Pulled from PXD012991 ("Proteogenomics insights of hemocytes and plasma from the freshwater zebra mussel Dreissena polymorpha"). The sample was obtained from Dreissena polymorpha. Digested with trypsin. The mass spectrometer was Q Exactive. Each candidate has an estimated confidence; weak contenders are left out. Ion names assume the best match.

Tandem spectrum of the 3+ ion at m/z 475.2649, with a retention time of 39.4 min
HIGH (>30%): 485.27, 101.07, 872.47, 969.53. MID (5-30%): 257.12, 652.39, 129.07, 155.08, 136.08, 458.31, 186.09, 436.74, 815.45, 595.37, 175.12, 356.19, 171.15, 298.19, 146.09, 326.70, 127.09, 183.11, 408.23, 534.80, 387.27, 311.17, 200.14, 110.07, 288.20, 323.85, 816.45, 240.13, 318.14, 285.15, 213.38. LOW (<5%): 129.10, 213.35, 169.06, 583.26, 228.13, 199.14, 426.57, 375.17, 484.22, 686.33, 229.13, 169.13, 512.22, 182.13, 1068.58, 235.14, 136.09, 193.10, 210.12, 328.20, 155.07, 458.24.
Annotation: 175.12 = y1 +R | 288.20 = y2 +L | 387.27 = y3 +V | 458.31 = y4 +A | 595.37 = y5 +H | 298.19 = y5++ | 652.39 = y6 +G | 326.70 = y6++ | 815.45 = y7 +Y | 408.23 = y7++ | 872.47 = y8 +G | 436.74 = y8++ | 969.53 = y9 +P | 485.27 = y9++ | 534.80 = y10++ +V | 129.07 = b2 +AG | 257.12 = b3 +Q | 356.19 = b4 +V | 101.07 = a2 | 229.13 = a3 | 328.20 = a4 | 127.09 = int PG-CO | 155.08 = int PG | 171.15 = int VV-CO | 186.09 = int GQ | 199.14 = int VV | 200.14 = int QV-CO | 228.13 = int QV | 285.15 = int GQV | 318.14 = int PGY | 375.17 = int PGYG | 512.22 = int PGYGH | 110.07 = imm. H | 136.08 = imm. Y
Candidate: AGQVVPGYGHAVLR
How sure: 99%
Competing matches: -
Modifications: none
Mass error: -0.2 ppm
Bond coverage: 12 of 13
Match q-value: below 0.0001
Neutral mass: 1422.773 Da
Residues the ladder does not order: A1-G2